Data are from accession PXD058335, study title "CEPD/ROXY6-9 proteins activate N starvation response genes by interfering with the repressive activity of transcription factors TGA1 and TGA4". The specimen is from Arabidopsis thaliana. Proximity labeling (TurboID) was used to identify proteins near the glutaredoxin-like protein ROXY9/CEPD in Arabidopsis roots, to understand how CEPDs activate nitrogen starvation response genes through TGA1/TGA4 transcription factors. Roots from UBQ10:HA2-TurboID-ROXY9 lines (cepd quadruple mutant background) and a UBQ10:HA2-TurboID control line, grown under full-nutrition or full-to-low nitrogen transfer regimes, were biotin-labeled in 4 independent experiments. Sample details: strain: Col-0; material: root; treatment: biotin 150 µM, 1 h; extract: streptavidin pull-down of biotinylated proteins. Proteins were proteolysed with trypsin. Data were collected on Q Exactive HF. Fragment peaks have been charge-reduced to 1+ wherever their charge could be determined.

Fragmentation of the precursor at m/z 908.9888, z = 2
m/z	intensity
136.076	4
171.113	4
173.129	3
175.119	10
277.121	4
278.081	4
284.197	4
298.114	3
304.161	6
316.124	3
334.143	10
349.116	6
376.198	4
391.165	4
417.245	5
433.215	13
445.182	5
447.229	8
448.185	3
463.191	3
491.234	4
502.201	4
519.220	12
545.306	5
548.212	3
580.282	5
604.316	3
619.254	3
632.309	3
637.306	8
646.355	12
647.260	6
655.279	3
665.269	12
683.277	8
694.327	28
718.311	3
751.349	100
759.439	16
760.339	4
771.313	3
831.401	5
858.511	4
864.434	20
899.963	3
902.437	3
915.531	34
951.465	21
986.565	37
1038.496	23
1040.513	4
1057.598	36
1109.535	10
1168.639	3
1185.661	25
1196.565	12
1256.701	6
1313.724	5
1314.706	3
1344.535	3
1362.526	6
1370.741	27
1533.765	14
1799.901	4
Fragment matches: 175.119 = y1; 304.161 = y2; 417.245 = y3; 545.306 = y4; 646.355 = y5; 759.439 = y6; 858.511 = y7; 915.531 = y8; 986.565 = y9; 1057.598 = y10; 1185.661 = y11; 1256.701 = y12; 1313.724 = y13; 1370.741 = y14; 1533.765 = y15; 171.113 = b2; 284.197 = b3; 447.229 = b4; 632.309 = b7; 831.401 = b9; 902.437 = b10; 1168.639 = y11-NH3; 1040.513 = b12-H2O; 604.316 = a7; 899.963 = precursor-H2O(2+); 277.121 = IM[+31.9898] internal; 278.081 = M[+31.9898]GG internal; 334.143 = GIM[+31.9898] internal; 349.116 = M[+31.9898]GGA internal; 391.165 = GIM[+31.9898]G internal
Sequence: IGIM[+31.9898]GGAQAAGVLTQIER (high)
Error: +6.5 ppm | Intensity explained: 47% | Precursor neutral mass: 1815.963 Da